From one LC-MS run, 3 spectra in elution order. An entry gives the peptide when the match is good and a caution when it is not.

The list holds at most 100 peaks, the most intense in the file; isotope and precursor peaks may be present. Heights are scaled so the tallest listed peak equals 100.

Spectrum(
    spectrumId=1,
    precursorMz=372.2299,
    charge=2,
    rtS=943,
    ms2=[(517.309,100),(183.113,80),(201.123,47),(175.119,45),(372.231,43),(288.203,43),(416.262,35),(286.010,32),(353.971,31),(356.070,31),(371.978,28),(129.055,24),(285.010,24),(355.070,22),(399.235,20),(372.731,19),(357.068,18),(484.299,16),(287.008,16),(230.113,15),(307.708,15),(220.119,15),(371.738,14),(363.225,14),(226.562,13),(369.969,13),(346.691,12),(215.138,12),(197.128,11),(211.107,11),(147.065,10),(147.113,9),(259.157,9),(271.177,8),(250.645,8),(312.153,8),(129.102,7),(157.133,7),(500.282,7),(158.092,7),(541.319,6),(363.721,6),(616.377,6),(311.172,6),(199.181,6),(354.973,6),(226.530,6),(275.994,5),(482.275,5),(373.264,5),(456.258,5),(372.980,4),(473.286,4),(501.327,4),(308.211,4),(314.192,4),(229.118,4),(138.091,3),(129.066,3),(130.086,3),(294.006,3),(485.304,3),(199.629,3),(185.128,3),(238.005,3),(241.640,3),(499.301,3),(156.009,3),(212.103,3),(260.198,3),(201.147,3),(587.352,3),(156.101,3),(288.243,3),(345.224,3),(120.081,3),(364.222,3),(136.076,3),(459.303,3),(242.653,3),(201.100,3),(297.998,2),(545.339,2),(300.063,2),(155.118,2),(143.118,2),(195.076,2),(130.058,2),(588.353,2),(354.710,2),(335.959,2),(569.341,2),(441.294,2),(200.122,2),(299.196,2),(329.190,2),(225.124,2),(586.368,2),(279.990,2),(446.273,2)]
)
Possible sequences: no reliable match
Neutral mass: 742.445 Da

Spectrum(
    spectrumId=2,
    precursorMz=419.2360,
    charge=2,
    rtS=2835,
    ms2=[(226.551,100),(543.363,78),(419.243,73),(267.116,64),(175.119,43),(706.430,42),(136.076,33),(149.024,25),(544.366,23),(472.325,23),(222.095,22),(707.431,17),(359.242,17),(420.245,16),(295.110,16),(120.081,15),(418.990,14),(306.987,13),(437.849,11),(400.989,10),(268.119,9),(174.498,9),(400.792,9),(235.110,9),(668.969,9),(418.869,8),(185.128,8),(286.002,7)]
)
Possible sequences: {"MYALLAR": "95%"}
Chemical formula: C38H64N10O9S; Calculated mass: 836.4578 Da; Mass error: -0.5 ppm; Neutral mass: 836.457 Da; Order not fixed by the main ion series: L5-A6
Fragment ions: 543.363 = y5, 267.116 = a2, 175.119 = y1, 706.430 = y6, 136.076 = immonium Y, 544.366 = y5 M+1, 472.325 = y4, 707.431 = y6 M+1, 359.242 = y3, 295.110 = b2, 268.119 = a2 M+1, 235.110 = int YA, 185.128 = int AL

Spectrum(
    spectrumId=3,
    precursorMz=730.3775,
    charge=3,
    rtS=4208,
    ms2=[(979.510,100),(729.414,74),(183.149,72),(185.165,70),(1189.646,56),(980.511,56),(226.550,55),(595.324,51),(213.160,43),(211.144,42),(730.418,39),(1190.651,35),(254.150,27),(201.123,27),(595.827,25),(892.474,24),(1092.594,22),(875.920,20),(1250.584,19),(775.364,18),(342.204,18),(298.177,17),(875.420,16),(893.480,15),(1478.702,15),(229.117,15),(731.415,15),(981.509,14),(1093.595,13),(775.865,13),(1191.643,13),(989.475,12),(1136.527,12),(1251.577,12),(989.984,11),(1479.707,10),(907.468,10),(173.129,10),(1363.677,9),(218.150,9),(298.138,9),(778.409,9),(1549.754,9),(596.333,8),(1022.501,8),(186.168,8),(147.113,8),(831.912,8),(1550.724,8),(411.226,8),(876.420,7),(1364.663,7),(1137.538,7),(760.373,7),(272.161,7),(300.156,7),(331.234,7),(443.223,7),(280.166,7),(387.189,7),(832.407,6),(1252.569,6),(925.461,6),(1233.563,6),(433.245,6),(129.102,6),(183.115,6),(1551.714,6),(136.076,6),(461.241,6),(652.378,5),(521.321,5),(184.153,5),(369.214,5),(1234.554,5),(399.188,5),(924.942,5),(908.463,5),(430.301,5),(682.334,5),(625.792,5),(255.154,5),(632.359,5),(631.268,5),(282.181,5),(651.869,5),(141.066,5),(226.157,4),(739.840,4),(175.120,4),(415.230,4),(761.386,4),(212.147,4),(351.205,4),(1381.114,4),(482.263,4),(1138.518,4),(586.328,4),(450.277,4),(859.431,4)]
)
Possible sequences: no reliable match
Neutral mass: 2188.111 Da
Part of the spectrum fits: GTLPISYPSDVLAK, 2+, precursor 730.90. Ions: 147.113 = y1, 218.150 = y2, 272.161 = b3, 331.234 = y3, 369.214 = b4, 430.301 = y4, 632.359 = y6, 729.414 = y7, 892.474 = y8, 979.510 = y9, 1092.594 = y10, 1189.646 = y11

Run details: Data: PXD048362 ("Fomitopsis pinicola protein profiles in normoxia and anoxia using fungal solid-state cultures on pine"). Derived from Fomitopsis pinicola. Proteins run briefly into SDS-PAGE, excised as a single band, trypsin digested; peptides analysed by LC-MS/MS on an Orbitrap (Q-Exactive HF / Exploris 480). The digesting enzyme was trypsin. Spectrometer: Orbitrap Exploris 480.